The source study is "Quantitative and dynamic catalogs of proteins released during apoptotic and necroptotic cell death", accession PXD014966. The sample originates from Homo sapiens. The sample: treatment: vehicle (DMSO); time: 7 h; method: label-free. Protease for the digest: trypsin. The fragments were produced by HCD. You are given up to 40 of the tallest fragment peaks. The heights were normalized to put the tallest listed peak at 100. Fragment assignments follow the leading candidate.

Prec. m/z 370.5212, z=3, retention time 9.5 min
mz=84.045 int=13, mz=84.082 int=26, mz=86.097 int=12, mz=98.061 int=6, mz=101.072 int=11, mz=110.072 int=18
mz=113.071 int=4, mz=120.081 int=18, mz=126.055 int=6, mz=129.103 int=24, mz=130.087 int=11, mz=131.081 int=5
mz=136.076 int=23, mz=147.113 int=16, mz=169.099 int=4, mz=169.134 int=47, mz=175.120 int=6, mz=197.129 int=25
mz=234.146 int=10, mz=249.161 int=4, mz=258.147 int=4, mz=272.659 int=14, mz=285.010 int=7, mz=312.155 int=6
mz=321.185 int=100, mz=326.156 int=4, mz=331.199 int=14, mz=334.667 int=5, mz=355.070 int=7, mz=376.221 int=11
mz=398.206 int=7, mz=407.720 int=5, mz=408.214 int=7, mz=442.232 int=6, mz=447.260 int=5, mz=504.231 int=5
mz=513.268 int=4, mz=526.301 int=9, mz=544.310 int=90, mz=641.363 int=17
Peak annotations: {"y1 +K": 147.113, "y2 +S": 234.146, "y3 +P": 331.199, "y7(2+)": 407.720, "b5": 504.231, "b6(2+) +F": 326.156, "y1-18": 129.103, "y1-17": 130.087, "y4-17": 442.232, "a2": 131.081, "imm. Q-17": 84.045, "imm. K-17": 84.082, "imm. Q": 101.072, "imm. H": 110.072, "imm. F": 120.081}
Match: GTHHAFQPSK
Probability: 99%
PTMs: none | Molecular formula: C49H72N16O14 | Calculated monoisotopic mass: 1108.5414 Da | Explained intensity: 30% | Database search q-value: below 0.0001 | Protein's organism: Homo sapiens | Neutral mass: 1108.542 Da | Order not shown by the fragments: G1-H3, H4-A5
Probable co-eluting peptide: VPPATQK (2+), giving b2 197.129, y3 376.221, y4 447.260, y5 544.310, y6 641.363